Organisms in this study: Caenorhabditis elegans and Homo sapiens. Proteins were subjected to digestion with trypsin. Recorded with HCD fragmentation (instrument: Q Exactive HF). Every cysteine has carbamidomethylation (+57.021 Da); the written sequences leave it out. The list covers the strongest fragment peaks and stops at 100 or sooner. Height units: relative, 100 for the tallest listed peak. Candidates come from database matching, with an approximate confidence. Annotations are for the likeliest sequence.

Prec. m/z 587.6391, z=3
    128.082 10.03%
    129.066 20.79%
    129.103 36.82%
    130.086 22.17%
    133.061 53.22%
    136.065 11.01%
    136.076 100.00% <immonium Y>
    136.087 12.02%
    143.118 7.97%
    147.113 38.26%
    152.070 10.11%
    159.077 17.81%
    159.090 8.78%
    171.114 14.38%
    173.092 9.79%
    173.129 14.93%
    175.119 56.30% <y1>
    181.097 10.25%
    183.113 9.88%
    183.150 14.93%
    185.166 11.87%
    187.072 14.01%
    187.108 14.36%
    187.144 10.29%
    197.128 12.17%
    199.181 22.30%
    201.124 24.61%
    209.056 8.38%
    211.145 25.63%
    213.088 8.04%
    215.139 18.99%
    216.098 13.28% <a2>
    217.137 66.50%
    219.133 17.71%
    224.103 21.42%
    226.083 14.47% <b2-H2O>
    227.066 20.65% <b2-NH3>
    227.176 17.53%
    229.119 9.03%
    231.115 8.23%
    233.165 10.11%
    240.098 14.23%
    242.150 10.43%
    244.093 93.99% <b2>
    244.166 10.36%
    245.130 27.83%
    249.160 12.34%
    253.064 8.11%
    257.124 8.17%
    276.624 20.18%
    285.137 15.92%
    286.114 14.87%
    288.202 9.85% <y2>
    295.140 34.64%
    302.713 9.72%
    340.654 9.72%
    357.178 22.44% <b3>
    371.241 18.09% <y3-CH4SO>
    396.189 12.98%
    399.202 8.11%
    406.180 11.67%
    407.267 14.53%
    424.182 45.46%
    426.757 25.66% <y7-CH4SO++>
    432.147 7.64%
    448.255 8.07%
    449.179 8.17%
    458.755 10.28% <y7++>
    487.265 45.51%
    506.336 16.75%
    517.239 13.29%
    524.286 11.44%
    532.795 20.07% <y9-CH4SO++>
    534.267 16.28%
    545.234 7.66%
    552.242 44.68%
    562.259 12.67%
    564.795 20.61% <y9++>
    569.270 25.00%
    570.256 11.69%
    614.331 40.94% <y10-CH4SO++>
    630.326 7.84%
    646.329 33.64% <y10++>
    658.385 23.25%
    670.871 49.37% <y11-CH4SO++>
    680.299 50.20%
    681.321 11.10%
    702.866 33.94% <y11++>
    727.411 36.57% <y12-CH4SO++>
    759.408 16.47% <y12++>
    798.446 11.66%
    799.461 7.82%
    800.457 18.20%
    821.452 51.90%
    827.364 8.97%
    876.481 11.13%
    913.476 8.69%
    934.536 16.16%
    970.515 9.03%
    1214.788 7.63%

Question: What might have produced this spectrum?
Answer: DQIIYPDRPLDM[Oxidation]IR
Probability correct: 98%
Also possible: n/a

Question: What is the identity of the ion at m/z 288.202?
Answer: The identity of the m/z 288.202 peak is y2: the last 2 residues (IR), charge 1+.